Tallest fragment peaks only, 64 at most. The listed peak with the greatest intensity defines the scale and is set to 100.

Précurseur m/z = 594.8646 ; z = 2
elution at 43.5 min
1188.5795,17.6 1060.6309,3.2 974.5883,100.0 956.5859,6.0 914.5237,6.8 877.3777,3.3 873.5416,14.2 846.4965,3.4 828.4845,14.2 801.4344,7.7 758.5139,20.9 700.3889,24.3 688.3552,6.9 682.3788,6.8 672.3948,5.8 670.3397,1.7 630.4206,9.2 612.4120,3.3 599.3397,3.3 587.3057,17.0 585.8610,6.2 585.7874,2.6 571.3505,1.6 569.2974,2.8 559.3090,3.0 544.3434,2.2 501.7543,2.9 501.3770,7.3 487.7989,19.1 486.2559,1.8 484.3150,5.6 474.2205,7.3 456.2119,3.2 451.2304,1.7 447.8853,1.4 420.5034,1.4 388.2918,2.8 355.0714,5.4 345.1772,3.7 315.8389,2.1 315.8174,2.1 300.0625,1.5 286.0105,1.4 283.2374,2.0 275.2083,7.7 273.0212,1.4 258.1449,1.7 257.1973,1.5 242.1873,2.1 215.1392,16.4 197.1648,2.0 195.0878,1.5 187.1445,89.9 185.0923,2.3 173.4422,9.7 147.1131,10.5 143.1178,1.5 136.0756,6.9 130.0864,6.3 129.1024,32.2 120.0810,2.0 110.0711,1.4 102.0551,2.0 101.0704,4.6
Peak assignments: {"y1+ +K": 147.1131, "y2+ +K": 275.2083, "y3+ +L": 388.2918, "y4+ +L": 501.3770, "y5+ +E": 630.4206, "y6+ +K": 758.5139, "y7+ +D": 873.5416, "y8+ +T": 974.5883, "y8++": 487.7989, "y9++ +I": 544.3434, "b2+ +TI": 215.1392, "b5+ +TDK": 559.3090, "b6+ +E": 688.3552, "b7+ +L": 801.4344, "b8+ +L": 914.5237, "y1-H2O+": 129.1024, "y1-NH3+": 130.0864, "y2-H2O+": 257.1973, "y5-H2O+": 612.4120, "y8-H2O+": 956.5859, "b6-H2O+": 670.3397, "a2+": 187.1445, "precursor-H2O++": 585.8610, "int LK": 242.1873, "int KE": 258.1449, "int TDK": 345.1772, "int TDKE": 474.2205, "int KELL": 484.3150, "int DKEL": 486.2559, "Imm-E": 102.0551}
Putative peptide: TITDKELLKK
Confidence in the match: secure
Modifications: none
Chemical formula: C53H97N13O17
Error: +1.8 ppm
Cleavages seen: 9 of 9
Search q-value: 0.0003
Protein: Ankyrin repeat and KH domain-containing protein 1 (ANKHD1, Q8IWZ3)
Position in protein: 1396-1405
Observed mass: 1187.715 Da
Residues the ladder does not order: none

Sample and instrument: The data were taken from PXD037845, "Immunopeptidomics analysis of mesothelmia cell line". The sample was taken from Homo sapiens. Cryomilled cells lysed in IGEPAL buffer; HLA-I complexes captured with W6/32 antibody, eluted with 10% acetic acid, RP-HPLC fractionated into 48 fractions concatenated to 10; nanoLC C18 Orbitrap Fusion DDA, HCD, no enzyme. No protease was used to prepare these peptides. MS used: Orbitrap Fusion.